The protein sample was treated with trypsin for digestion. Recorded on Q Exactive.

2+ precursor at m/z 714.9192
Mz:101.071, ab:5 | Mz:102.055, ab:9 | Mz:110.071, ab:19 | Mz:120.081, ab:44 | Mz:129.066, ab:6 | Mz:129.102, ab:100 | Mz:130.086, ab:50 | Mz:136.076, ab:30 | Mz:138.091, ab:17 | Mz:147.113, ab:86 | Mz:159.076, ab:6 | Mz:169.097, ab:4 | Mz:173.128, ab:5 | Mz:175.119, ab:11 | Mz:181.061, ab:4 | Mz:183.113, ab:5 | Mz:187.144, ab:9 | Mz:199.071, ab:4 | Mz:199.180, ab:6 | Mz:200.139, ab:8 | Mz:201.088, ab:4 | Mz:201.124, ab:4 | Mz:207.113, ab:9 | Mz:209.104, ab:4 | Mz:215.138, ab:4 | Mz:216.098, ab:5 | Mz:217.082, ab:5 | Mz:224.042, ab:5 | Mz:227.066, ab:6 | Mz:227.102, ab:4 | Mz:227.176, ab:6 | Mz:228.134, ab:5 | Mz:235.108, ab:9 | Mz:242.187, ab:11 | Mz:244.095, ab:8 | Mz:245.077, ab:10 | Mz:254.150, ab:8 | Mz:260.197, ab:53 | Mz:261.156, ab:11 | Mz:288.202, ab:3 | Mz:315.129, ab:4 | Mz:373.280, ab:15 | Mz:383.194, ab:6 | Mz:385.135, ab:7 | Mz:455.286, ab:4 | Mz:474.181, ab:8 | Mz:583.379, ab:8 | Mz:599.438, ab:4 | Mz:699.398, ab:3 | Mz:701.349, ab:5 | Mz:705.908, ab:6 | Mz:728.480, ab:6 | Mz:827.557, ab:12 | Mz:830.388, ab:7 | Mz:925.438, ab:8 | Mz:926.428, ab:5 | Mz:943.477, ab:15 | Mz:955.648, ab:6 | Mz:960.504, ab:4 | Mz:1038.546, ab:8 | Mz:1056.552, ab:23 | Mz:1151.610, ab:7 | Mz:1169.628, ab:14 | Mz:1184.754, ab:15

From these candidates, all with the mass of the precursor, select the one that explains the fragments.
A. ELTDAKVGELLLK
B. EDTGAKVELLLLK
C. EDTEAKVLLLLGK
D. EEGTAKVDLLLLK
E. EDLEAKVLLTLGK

EDTGAKVELLLLK, listed as B. b and y ion matches: 6 for A, 15 for B, 3 for C, 8 for D and 3 for E.

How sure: 99%
Peak annotations: 101.071 is internal GA-CO | 102.055 is a1 | 129.066 is internal GA | 129.102 is y1-H2O | 130.086 is y1-NH3 | 147.113 is y1 | 159.076 is internal TG | 199.180 is internal LL-CO | 200.139 is internal AK | 217.082 is a2 | 227.066 is b2-H2O | 227.176 is internal LL | 242.187 is y2-H2O | 245.077 is b2 | 260.197 is y2 | 373.280 is y3 | 385.135 is b4-H2O | 455.286 is internal VELL | 474.181 is b5 | 599.438 is y5 | 701.349 is b7 | 705.908 is precursor-H2O(2+) | 728.480 is y6 | 827.557 is y7 | 830.388 is b8 | 943.477 is b9 | 955.648 is y8 | 1038.546 is b10-H2O | 1056.552 is b10 | 1151.610 is b11-H2O | 1169.628 is b11 | 1184.754 is y11